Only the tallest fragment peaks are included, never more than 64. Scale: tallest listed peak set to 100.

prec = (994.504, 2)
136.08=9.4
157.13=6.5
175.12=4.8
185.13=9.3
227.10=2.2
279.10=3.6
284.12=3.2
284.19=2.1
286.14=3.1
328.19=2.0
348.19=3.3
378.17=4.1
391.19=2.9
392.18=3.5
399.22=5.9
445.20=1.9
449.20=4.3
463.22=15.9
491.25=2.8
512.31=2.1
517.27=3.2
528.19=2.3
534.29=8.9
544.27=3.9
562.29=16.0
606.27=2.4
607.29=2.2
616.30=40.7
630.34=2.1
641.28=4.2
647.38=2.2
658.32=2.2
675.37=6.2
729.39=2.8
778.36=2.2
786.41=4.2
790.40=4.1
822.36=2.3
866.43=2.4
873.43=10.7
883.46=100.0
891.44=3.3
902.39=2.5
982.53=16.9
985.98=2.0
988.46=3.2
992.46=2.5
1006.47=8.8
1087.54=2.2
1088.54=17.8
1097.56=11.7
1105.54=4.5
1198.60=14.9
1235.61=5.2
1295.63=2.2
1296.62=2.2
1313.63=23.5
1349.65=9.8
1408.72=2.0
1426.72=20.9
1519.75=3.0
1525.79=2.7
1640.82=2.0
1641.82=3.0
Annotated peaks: {"175.12": "y1+", "391.19": "y3+", "616.30": "y5+", "729.39": "y6+", "786.41": "y7+", "883.46": "y8+", "982.53": "y9+", "1097.56": "y10+", "1198.60": "y11+", "1313.63": "y12+", "1426.72": "y13+", "1525.79": "y14+", "1640.82": "y15+", "185.13": "b2+", "348.19": "b3+", "463.22": "b4+", "562.29": "b5+", "675.37": "b6+", "790.40": "b7+", "891.44": "b8+", "1006.47": "b9+", "1105.54": "b10+", "866.43": "y8-NH3+", "1295.63": "y12-H2O+", "1408.72": "y13-H2O+", "873.43": "b8-H2O+", "988.46": "b9-H2O+", "1087.54": "b10-H2O+", "157.13": "a2+", "534.29": "a5+", "647.38": "a6+", "985.98": "precursor-NH3++", "279.10": "int YD", "328.19": "int DVL", "378.17": "int YDV", "392.18": "int LYD", "491.25": "int LYDV", "136.08": "immonium Y", "1641.82": "y15+ isotope"}
Candidate: ALYDVLDTDVPGLPQSER
How sure: 99%
Modifications: none | Formula: C87H138N22O31 | Theoretical neutral mass: 1986.9898 Da | Share of listed intensity explained: 80% | Backbone bonds with an ion: 14 of 17 | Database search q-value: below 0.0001 | Measured neutral mass: 1986.993 Da | Stretches of unproven order: A1-L2, P14-Q15, S16-E17

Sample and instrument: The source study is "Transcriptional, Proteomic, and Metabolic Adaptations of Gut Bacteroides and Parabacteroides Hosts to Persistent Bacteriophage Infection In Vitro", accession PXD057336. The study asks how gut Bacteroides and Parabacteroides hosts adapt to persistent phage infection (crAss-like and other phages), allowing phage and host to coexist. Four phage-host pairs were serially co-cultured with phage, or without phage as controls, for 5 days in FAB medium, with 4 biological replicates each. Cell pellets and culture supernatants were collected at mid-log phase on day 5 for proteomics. Enzyme used for proteolysis: trypsin. Acquired on Orbitrap Exploris 480 with HCD.